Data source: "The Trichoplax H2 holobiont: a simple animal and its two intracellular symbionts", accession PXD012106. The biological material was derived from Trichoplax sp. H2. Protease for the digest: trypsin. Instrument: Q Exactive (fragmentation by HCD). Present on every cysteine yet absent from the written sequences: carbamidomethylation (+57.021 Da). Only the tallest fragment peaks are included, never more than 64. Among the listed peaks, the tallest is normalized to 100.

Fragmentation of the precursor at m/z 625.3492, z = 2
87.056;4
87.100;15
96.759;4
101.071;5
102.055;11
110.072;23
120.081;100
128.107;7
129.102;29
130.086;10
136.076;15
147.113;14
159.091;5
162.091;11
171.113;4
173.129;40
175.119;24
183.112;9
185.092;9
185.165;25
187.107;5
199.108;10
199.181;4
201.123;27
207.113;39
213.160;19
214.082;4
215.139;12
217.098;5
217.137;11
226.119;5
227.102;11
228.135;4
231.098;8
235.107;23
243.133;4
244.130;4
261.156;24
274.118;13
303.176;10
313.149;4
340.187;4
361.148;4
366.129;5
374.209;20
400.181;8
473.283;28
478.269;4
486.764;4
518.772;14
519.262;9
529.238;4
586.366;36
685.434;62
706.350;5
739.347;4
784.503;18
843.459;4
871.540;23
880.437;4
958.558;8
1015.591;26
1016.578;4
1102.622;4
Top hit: FSGSSVVIVAQR, confident, 99%
Modifications: none; Mass error: +1.0 ppm; Explained intensity: 53%; Backbone bonds with an ion: 10 of 11; Precursor neutral mass: 1248.684 Da
Interpreted peaks:
87.056;4 unassigned
87.100;15 unassigned
96.759;4 unassigned
101.071;5 Q immonium
102.055;11 unassigned
110.072;23 unassigned
120.081;100 F immonium
128.107;7 unassigned
129.102;29 unassigned
130.086;10 unassigned
136.076;15 unassigned
147.113;14 unassigned
159.091;5 unassigned
162.091;11 unassigned
171.113;4 VA internal
173.129;40 unassigned
175.119;24 y1
183.112;9 unassigned
185.092;9 unassigned
185.165;25 VI-CO internal
187.107;5 SV internal
199.108;10 unassigned
199.181;4 unassigned
201.123;27 unassigned
207.113;39 a2
213.160;19 VI internal
214.082;4 unassigned
215.139;12 unassigned
217.098;5 b2-H2O
217.137;11 unassigned
226.119;5 unassigned
227.102;11 unassigned
228.135;4 unassigned
231.098;8 unassigned
235.107;23 b2
243.133;4 unassigned
244.130;4 unassigned
261.156;24 unassigned
274.118;13 b3-H2O
303.176;10 y2
313.149;4 unassigned
340.187;4 unassigned
361.148;4 b4-H2O
366.129;5 unassigned
374.209;20 unassigned
400.181;8 unassigned
473.283;28 y4
478.269;4 unassigned
486.764;4 unassigned
518.772;14 unassigned
519.262;9 unassigned
529.238;4 unassigned
586.366;36 y5
685.434;62 y6
706.350;5 unassigned
739.347;4 unassigned
784.503;18 y7
843.459;4 unassigned
871.540;23 y8
880.437;4 unassigned
958.558;8 y9
1015.591;26 y10
1016.578;4 unassigned
1102.622;4 y11